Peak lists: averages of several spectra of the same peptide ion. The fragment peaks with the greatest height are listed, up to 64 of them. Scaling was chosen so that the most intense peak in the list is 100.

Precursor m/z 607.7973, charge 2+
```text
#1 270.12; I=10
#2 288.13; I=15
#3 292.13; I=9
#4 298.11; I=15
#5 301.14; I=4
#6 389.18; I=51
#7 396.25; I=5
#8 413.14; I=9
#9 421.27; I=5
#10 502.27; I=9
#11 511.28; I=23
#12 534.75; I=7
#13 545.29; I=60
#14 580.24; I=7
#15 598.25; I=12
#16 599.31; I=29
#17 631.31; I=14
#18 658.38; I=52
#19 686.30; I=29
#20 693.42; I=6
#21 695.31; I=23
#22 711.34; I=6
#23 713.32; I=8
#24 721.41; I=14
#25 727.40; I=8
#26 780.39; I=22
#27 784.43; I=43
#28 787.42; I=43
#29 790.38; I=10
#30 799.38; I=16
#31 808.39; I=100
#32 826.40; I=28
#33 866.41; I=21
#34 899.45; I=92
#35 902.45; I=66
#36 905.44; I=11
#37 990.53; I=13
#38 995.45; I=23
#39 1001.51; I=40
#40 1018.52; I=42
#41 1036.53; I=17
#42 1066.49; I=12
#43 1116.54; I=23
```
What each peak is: {"y2 +IC(+57.02)": 292.13, "y3 +P": 389.18, "y4 +L": 502.27, "y5 +P": 599.31, "y6 +K": 727.40, "y7 +G": 784.43, "y8 +D": 899.45, "b6": 713.32, "b7 +L": 826.40, "b9 +PI": 1036.53, "y9-NH3(2+)": 534.75, "b2-H2O": 298.11, "b3-H2O": 413.14, "b5-H2O": 598.25, "b6-H2O": 695.31, "b7-H2O": 808.39, "b8-H2O": 905.44, "b9-H2O": 1018.52, "a2": 288.13, "int DGK": 301.14, "int GKPL": 396.25, "int PLPI": 421.27}
Likeliest peptide: EWDGKPLPIC(+57.02)
Probability correct: 99%
Also possible: nothing close
Explained intensity: 52%

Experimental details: Biological source: Zea mays. Fragmentation = CID.